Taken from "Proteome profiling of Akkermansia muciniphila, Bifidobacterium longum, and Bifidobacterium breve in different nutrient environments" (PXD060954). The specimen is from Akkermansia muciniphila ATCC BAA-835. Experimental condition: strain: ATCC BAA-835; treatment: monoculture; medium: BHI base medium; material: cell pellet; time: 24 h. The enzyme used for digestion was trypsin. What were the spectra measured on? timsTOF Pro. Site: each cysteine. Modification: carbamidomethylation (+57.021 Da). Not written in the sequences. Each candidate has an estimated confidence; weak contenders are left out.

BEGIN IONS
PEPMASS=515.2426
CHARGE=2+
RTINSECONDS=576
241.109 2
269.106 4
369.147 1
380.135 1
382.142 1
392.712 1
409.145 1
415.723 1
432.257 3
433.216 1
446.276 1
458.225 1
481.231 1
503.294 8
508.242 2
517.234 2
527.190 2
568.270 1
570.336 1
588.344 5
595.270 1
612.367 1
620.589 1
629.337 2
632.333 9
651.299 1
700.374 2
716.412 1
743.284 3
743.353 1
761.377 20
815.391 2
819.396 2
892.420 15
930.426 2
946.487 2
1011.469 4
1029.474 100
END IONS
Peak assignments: 241.11 (a2), 269.11 (b2), 380.14 (b3-H2O), 446.28 (y4), 503.29 (y5), 527.19 (b4), 632.33 (y6), 761.38 (y7), 892.42 (y8), 1029.47 (precursor)
Suggested sequence: HMEEGSALR
Confidence: 99%
Other possibilities: n/a
Mods: none; Precursor mass error: -0.3 ppm; Cleavages seen: 5 of 8; Protein's organism: Akkermansia muciniphila; Precursor neutral mass: 1028.471 Da; Order not shown by the fragments: S6-R9